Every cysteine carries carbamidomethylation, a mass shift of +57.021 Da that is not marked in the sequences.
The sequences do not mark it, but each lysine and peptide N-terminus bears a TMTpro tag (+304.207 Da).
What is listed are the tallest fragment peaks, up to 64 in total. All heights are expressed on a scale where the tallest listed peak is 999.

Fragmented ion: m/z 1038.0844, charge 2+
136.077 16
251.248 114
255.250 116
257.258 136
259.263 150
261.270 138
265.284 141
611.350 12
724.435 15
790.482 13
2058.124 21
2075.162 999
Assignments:
mz,ion
136.077,Y immonium
611.350,y2
724.435,y3
790.482,b5
2075.162,prec
Top hit: ALMGLYNGQVLCK
How sure: highly likely
Modified residues: only the fixed ones
Error: -1.1 ppm
Matched intensity: 56%
Protein: Trifunctional enzyme subunit alpha, mitochondrial (Hadha, G3GXQ3)
Protein positions: 338-350
Protein's organism: Cricetulus griseus
Precursor neutral mass: 2074.154 Da
Stretches of unproven order: A1-L5, Y6-V10, C12-K13

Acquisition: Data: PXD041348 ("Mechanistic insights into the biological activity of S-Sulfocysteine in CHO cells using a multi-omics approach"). Sampled organism(s): Cricetulus griseus. Recorded for this sample: run type: fraction series; strain: CHO-K1 GS; material: cells; extract: tryptic peptides, high pH reversed-phase fraction; fraction: fraction 4. Enzymatic digestion was performed using trypsin. Instrument used: timsTOF Pro.